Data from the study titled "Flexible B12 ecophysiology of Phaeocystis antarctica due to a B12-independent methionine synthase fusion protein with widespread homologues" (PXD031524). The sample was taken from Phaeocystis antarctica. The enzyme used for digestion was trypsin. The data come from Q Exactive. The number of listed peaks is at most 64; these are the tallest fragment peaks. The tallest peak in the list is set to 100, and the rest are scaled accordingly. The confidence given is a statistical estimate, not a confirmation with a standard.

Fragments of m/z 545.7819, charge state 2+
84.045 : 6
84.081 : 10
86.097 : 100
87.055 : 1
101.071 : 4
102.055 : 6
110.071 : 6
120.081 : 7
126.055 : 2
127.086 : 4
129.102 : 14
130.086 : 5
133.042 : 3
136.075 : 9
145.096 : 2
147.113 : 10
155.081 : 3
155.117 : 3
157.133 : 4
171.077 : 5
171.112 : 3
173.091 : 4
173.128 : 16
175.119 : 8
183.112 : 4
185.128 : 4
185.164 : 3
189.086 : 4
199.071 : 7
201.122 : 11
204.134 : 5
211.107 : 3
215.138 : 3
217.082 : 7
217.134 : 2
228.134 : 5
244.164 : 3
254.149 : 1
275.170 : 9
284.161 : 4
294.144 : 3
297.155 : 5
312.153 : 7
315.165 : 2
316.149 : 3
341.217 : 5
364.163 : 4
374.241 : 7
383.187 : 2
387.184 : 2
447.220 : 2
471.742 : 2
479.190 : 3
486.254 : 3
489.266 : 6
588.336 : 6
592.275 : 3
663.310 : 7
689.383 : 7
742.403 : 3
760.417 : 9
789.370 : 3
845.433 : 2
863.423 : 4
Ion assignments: y1 +K 147.11, y3 +GC[+57.0215] 364.16, y4 +D 479.19, y5 +L 592.28, y6 +A 663.31, y8 +SI 863.42, b2 +IN 228.13, b3 +S 315.17, y1-H2O 129.10, y1-NH3 130.09, b2-NH3 211.11, b3-H2O 297.16, imm K-NH3 84.08, imm L/I 86.10, imm N 87.06, imm C(cam) 133.04
Best match: INSIALDGC[+57.0215]K (confidence 99%)
Mods: carbamidomethylation on C9; Calculated monoisotopic mass: 1089.5488 Da; Share of listed intensity explained: 44%; Bonds covered: 7 of 9; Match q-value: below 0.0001; Protein match: C-CAP/cofactor C-like domain-containing protein (PANT1444_LOCUS18842, A0A7S0I044); Position in protein: 136-145; Precursor neutral mass: 1089.549 Da; Residues whose order the peaks leave open: I1-N2, G8-C9